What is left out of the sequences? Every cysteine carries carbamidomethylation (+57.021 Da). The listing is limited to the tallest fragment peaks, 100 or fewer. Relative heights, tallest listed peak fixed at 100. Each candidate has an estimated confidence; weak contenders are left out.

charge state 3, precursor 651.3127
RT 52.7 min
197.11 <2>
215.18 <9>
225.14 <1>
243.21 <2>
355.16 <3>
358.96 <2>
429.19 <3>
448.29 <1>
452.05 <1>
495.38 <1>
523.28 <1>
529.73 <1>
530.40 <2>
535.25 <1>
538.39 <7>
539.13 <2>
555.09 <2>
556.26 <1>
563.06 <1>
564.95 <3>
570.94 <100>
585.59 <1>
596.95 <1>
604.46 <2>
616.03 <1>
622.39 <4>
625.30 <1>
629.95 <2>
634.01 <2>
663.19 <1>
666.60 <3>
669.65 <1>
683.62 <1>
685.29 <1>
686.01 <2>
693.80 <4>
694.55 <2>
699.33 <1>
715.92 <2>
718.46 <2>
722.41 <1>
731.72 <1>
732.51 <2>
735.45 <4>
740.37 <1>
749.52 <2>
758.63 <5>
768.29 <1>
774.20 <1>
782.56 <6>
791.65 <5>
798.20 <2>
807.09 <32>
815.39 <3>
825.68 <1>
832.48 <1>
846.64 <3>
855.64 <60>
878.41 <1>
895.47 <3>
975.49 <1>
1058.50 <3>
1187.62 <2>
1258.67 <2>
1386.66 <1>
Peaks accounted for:
* 215.18 = a2
* 243.21 = b2
* 570.94 = y14(3+)
* 622.39 = y5
* 693.80 = y11(2+)
* 718.46 = y6-NH3
* 735.45 = y6
* 749.52 = y12-H2O(2+)
* 758.63 = y12(2+)
* 807.09 = y13(2+)
* 846.64 = y14-H2O(2+)
* 855.64 = y14(2+)
* 895.47 = y7
* 1058.50 = y8
* 1187.62 = y9
* 1386.66 = y11
Likeliest peptide: ELPPEQAEYCISRMTK
Confidence: high
Mods: only the fixed ones
Elemental formula: C83H134N22O28S2
Explained intensity: 72%
From protein: Alpha-actinin-3 (ACTN3, A0A6J0V847)
Protein positions: 855-870
Taxon: Pogona vitticeps
Measured neutral mass: 1950.916 Da

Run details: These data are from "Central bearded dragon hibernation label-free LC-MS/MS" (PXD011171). This sample is of Pogona vitticeps origin. Protease: trypsin. Run on Orbitrap Fusion Lumos. Fragments were measured at unit resolution, so match them within 0.5 m/z.